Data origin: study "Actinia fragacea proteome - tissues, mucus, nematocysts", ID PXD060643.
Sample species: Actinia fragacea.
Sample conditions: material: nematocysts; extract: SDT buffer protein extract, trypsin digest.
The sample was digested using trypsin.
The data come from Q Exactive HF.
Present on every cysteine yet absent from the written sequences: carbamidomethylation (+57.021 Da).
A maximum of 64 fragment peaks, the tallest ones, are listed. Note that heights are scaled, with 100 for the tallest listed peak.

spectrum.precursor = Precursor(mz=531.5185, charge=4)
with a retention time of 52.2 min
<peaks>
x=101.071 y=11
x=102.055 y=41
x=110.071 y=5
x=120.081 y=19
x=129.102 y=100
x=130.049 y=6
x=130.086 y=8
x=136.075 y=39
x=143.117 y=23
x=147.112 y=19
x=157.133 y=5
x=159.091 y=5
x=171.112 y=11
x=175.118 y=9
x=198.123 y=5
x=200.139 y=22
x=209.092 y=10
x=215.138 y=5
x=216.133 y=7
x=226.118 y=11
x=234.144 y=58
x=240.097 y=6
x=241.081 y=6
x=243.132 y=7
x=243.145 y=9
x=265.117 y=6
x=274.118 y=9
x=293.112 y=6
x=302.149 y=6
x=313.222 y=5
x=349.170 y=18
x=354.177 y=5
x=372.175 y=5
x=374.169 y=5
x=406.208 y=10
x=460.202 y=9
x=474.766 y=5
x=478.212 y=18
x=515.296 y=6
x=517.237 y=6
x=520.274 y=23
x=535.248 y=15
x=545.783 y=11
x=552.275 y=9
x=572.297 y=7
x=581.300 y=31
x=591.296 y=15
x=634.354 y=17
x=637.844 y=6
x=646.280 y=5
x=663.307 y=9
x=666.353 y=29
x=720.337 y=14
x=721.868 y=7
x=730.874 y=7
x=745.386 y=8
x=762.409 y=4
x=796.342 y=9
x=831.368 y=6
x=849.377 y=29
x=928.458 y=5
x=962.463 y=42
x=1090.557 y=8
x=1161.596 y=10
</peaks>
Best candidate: NKYEQEGIAKLEELEDSK
Assignment confidence: 99%
Mods: none; Calculated mass: 2122.0430 Da; Precursor error: +0.9 ppm; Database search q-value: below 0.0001; Source protein: Myosin heavy chain, striated muscle-like isoform X1 (LOC116299520, A0A6P8IE54); Position in protein: 1363-1380; Measured neutral mass: 2122.045 Da; Order not shown by the fragments: N1-K2
Matched peaks: immonium Q = 101.071; immonium E = 102.055; y_1-H2O = 129.102; y_1-NH3 = 130.086; immonium Y = 136.075; int. GI-CO = 143.117; y_1 = 147.112; int. GI = 171.112; int. AK = 200.139; int. LE-CO = 215.138; y_2-H2O = 216.133; b_2-NH3 = 226.118; y_2 = 234.144; int. LE = 243.132; b_2 = 243.145; int. YE-CO = 265.117; int. YE = 293.112; int. IAK = 313.222; y_3 = 349.170; int. LEE = 372.175; b_3 = 406.208; y_4-H2O = 460.202; y_4 = 478.212; b_4-H2O = 517.237; b_4 = 535.248; y_9++ = 545.783; b_10-H2O++ = 572.297; b_10++ = 581.300; y_5 = 591.296; b_11++ = 637.844; b_5-NH3 = 646.280; b_5 = 663.307; y_12++ = 666.353; y_6 = 720.337; y_13-H2O++ = 721.868; y_13++ = 730.874; b_7-H2O = 831.368; b_7 = 849.377; b_8 = 962.463; y_9 = 1090.557; b_10 = 1161.596